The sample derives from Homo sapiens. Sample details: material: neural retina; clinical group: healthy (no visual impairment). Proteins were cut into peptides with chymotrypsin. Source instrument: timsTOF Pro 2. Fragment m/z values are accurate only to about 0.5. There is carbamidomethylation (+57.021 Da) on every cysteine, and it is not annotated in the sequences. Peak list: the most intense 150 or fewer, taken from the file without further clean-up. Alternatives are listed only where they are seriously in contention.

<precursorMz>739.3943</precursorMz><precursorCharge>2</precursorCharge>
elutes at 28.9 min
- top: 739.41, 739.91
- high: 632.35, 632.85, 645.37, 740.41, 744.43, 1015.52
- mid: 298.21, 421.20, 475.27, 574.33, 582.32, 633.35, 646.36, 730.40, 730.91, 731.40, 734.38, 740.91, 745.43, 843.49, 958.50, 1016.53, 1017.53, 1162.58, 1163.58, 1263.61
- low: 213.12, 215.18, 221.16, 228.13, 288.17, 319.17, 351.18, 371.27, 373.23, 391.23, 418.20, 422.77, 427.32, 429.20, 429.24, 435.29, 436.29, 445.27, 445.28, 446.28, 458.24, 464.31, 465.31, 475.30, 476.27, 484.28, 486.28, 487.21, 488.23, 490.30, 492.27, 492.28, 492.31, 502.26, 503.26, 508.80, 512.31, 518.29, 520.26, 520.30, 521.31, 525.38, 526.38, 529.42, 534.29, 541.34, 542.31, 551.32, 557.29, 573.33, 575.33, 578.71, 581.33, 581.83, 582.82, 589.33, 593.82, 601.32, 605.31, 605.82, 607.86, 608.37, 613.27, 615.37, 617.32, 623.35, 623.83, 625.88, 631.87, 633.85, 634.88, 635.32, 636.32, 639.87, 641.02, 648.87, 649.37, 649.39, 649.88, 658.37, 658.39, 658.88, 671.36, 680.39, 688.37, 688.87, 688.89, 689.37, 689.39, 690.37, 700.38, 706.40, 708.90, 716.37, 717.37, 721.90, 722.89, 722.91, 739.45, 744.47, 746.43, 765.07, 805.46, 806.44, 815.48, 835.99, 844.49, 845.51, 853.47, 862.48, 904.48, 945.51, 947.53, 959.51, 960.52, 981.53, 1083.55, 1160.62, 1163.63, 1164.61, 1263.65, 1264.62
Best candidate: TLTFGDVVAVRHY, 99%
Elemental formula: C68H104N18O19
Calculated monoisotopic mass: 1476.7725 Da
Error: +1.0 ppm
Cleavages seen: 10 of 12
Taxon: Homo sapiens
Observed mass: 1476.774 Da
Specificity: one end was not made by the enzyme
Explained peaks: 319.17 [y2] | 475.27 [y3] | 574.33 [y4] | 645.37 [y5] | 744.43 [y6] | 843.49 [y7] | 958.50 [y8] | 1015.52 [y9] | 1162.58 [y10] | 581.83 [y10²⁺] | 1263.61 [y11] | 632.35 [y11²⁺] | 215.18 [b2] | 520.26 [b5] | 635.32 [b6] | 734.38 [b7] | 904.48 [b9] | 458.24 [y3-NH3] | 557.29 [y4-NH3] | 298.21 [b3-H2O] | 445.27 [b4-H2O] | 502.26 [b5-H2O] | 617.32 [b6-H2O] | 716.37 [b7-H2O] | 815.48 [b8-H2O] | 288.17 [a3] | 435.29 [a4] | 492.31 [a5] | 706.40 [a7] | 730.40 [prec-H2O²⁺] | 575.33 [y4 iso1] | 646.36 [y5 iso1] | 717.37 [b7-H2O iso1] | 844.49 [y7 iso1] | 1016.53 [y9 iso1] | 1163.58 [y10 iso1]